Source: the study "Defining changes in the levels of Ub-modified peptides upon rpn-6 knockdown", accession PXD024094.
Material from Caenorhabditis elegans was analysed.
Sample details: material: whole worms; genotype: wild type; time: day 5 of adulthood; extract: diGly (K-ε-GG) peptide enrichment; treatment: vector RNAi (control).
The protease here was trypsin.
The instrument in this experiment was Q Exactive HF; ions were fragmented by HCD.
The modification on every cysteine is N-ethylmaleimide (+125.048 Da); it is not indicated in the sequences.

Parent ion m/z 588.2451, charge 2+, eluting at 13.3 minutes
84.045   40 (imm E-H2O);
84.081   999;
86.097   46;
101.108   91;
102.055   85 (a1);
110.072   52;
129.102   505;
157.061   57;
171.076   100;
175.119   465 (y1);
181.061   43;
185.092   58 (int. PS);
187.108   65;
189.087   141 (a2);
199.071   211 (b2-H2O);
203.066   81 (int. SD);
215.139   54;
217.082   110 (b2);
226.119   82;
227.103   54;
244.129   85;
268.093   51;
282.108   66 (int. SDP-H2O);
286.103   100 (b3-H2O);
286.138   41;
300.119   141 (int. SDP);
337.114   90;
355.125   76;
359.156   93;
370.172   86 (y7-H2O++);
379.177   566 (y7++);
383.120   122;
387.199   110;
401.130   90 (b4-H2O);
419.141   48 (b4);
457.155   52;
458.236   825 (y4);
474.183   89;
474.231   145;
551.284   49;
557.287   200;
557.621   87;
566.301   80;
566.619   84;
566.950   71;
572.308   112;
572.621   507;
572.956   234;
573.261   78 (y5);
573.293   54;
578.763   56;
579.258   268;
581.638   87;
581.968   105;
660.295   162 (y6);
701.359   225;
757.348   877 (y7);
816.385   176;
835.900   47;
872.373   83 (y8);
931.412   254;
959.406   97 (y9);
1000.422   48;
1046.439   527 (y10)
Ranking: {"ESSDPSDPADR": "confident, 99%"}
Formula: C45H70N14O23
Monoisotopic mass: 1174.4738 Da
Mass error: +1.5 ppm
Bond coverage: 8 of 10
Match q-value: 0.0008
Precursor neutral mass: 1174.476 Da
Specificity: one end was not made by the enzyme
Order not fixed by the main ion series: P8-D10